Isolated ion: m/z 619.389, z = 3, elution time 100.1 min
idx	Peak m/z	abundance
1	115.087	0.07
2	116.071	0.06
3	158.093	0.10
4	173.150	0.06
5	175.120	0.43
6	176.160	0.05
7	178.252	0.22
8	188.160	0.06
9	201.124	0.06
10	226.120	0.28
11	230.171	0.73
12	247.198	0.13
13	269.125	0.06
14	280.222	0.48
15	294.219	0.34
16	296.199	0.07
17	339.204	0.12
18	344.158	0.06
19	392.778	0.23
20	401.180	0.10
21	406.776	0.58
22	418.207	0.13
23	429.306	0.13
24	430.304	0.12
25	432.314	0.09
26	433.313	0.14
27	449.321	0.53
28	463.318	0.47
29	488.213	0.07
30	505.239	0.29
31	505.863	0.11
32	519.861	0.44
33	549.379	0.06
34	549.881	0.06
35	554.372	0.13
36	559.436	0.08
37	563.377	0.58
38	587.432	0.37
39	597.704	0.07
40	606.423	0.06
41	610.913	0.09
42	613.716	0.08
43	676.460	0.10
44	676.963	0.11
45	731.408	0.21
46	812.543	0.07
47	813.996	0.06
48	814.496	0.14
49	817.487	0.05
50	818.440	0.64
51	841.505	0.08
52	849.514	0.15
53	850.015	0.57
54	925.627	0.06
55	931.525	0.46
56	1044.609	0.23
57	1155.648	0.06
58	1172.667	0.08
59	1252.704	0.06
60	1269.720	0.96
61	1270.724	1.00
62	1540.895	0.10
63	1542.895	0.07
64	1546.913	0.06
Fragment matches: 175.120 (y1), 418.207 (y4), 505.239 (y5), 731.408 (y7), 818.440 (y8), 931.525 (y9), 1044.609 (y10), 1172.667 (y11), 1269.720 (y12), 587.432 (b1), 294.219 (b1++), 812.543 (b3), 406.776 (b3++), 925.627 (b4), 463.318 (b4++), 519.861 (b5++), 563.377 (b6++), 676.460 (b8++), 158.093 (y1-NH3), 344.158 (y3-NH3), 401.180 (y4-NH3), 488.213 (y5-NH3), 1155.648 (y11-NH3), 1252.704 (y12-NH3), 554.372 (b6-H2O++), 610.913 (b7-H2O++), 559.436 (a1), 613.716 (precursor-NH3+++), 201.124 (internal LS), 226.120 (internal PQ), 339.204 (internal PQL), 230.171 (cleaved tag), 676.963 (b8++ 13C), 1270.724 (y12 13C)
Peptide: [+229.1629]-K[+229.1629]PQLLSLLSGGER (near certain, 99%)
Intensity explained: 70%
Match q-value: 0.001
Protein match: Chromosome partition protein Smc (smc, Q24U48)
Protein's organism: Desulfitobacterium hafniense
Measured neutral mass: 1855.145 Da
Order not shown by the fragments: G10-E12

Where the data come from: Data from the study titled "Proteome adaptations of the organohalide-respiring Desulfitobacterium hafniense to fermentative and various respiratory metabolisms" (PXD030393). Source species: Desulfitobacterium hafniense DCB-2. Recorded for this sample: strain: DCB-2; material: cells; extract: OFF-Gel peptide fraction; fraction: 11. Protease for the digest: trypsin. Instrument and fragmentation method: Orbitrap Fusion Lumos, HCD.